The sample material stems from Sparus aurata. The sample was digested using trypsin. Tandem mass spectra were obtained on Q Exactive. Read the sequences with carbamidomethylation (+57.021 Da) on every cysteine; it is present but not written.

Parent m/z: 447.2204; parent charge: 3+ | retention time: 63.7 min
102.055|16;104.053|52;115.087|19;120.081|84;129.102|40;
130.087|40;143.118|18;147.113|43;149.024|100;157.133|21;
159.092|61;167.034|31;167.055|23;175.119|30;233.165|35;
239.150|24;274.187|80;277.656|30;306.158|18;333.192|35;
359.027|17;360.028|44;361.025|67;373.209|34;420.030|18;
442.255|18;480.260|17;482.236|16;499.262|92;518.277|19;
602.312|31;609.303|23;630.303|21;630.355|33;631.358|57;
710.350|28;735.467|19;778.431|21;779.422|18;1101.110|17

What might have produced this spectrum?
VRENMTEFWK
Match probability: 99%

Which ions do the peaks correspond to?
147.11 [y1] | 333.19 [y2] | 480.26 [y3] | 609.30 [y4] | 710.35 [y5] | 499.26 [b4] | 630.30 [b5] | 129.10 [y1-H2O] | 130.09 [y1-NH3] | 239.15 [b2-NH3] | 120.08 [b2-NH3 2+] | 482.24 [b4-NH3] | 602.31 [a5] | 102.06 [immonium E] | 104.05 [immonium M] | 159.09 [immonium W]

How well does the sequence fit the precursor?
The m/z calculates to 447.2203, so the error is +0.2 ppm.

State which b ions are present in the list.
b4 and b5.